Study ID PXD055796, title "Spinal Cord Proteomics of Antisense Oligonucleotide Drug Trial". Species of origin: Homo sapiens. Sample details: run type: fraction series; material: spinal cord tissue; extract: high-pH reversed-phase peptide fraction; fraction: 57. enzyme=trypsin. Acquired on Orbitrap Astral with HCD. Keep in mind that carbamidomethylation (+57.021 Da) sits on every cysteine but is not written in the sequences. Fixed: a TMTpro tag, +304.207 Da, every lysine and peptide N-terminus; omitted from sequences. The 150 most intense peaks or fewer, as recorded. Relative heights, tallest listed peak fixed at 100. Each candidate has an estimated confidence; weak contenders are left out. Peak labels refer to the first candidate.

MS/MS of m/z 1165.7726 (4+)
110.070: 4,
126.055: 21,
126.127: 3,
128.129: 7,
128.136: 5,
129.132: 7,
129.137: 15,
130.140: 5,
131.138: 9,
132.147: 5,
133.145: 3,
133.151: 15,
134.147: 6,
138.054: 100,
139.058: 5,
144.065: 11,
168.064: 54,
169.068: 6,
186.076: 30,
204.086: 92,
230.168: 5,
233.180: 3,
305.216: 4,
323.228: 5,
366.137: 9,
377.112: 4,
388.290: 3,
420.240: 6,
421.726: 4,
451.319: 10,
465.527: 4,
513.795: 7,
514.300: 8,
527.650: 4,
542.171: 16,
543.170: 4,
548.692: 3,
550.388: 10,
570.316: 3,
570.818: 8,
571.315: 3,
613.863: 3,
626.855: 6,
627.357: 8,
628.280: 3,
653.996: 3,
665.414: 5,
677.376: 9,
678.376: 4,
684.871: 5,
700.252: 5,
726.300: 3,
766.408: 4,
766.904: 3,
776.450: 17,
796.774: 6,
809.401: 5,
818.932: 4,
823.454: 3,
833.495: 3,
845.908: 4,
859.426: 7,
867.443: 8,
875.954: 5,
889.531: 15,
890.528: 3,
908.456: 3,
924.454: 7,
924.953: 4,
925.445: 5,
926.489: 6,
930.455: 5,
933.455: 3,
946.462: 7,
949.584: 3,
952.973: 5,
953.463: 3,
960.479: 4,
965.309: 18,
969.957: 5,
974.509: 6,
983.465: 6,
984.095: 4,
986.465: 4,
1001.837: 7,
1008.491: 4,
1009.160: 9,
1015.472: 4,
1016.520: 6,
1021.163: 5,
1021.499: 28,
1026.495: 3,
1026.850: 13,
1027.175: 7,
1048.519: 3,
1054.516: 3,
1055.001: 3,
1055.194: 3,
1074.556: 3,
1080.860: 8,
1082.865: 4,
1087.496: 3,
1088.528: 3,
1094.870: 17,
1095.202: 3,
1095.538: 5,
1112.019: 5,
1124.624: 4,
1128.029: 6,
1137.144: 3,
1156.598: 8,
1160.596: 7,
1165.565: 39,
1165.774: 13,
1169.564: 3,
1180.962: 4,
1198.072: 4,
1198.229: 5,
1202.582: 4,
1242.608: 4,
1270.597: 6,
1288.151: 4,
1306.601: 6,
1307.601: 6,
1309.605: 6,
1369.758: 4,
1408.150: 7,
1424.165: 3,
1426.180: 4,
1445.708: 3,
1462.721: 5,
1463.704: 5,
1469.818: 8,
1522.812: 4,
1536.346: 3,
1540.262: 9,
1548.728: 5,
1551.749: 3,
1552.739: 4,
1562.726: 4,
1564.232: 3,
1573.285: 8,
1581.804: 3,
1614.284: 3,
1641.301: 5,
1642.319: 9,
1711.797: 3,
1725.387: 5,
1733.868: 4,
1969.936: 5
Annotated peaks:
ion	m/z
y1+	451.319
y2+	550.388
y3+	665.414
y5+	926.489
y14++	969.957
b1+	420.240
b4+	677.376
b5+	776.450
b6+	889.531
b7++	513.795
b8++	570.818
b9++	627.357
b10++	684.871
b11++	766.408
b13+	1733.868
b13++	867.443
b14++	924.454
b15++	952.973
y7-H2O+	1156.598
oxonium HexNAc fragment	138.054
oxonium HexNAc fragment	144.065
oxonium HexNAc-2H2O	168.064
oxonium HexNAc-H2O	186.076
oxonium HexNAc	204.086
oxonium HexHexNAc	366.137
Y0+++	1026.850
Y1++	1641.301
prec++++	1165.774
TCD internal	377.112
imm. H	110.070
intact tag	305.216
reporter ion	126.127
reporter ion	128.129
reporter ion	128.136
reporter ion	129.132
reporter ion	129.137
reporter ion	130.140
reporter ion	131.138
reporter ion	132.147
reporter ion	133.145
reporter ion	133.151
reporter ion	134.147
oxonium HexNAc fragment isotope	139.058
oxonium HexNAc-2H2O isotope	169.068
b7++ isotope	514.300
b8++ isotope	571.315
b4+ isotope	678.376
b11++ isotope	766.904
b6+ isotope	890.528
b14++ isotope	924.953
Y0+++ isotope	1027.175
Putative peptide: DGSIVIHNLDYSDN[Glycan:HexNAc3Hex6]GTFTCDVK
ID confidence: strong
Mods: an N-glycan of composition HexNAc3Hex6 on N14 | Calculated monoisotopic mass: 4659.0812 Da | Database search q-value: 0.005 | Residues the ladder does not order: G2-I4, S12-D13, T16-F17, T18-C19